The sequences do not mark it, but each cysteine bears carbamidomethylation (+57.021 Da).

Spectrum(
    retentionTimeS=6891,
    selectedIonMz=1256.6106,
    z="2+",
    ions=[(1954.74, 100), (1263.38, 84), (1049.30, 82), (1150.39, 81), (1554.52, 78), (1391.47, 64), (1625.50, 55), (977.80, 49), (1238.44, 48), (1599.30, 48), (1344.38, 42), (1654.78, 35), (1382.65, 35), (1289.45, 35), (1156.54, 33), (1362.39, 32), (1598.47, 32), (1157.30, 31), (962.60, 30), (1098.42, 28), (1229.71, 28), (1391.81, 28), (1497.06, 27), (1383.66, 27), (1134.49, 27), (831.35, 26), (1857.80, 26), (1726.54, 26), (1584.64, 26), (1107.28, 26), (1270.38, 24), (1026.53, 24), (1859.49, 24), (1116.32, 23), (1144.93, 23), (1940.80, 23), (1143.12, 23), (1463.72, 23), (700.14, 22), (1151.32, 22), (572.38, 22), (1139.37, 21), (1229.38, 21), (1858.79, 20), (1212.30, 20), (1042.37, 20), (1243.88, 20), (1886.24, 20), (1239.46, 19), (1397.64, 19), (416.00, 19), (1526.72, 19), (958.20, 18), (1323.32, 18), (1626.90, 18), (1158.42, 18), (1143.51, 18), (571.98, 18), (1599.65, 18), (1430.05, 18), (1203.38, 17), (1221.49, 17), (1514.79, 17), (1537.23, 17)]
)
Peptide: ETVLDPMTAYQITSMMQGVIQR
Match probability: 0.99
Other candidates: nothing close
Modifications: none; Precursor error: -4.2 ppm; Matched intensity: 46%; Backbone bonds with an ion: 13 of 21; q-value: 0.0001; Neutral mass: 2511.207 Da; Residues the ladder does not order: E1-D5, S14-M15, G18-V19, I20-R22
Matched peaks: y17 = 1954.74, y11 = 1263.38, y9 = 1049.30, y10 = 1150.39, y13 = 1554.52, y12 = 1391.47, y14 = 1625.50, y17++ = 977.80, b12-H2O = 1344.38, b12 = 1362.39, y7 = 831.35, y16 = 1857.80, y15 = 1726.54, b17 = 1940.80, b13 = 1463.72, y6 = 700.14, y10 iso1 = 1151.32, y5 = 572.38, y16 iso1 = 1858.79, y3 = 416.00, b9 = 958.20

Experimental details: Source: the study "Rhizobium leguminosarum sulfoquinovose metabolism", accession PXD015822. The sample originates from Rhizobium cf. leguminosarum. Sample conditions: material: whole cell lysate; treatment: sulfoquinovose. Proteins were cut into peptides with trypsin. Note that the data were acquired on LTQ Orbitrap Elite with CID fragmentation. Fragments were measured at unit resolution, so match them within 0.5 m/z.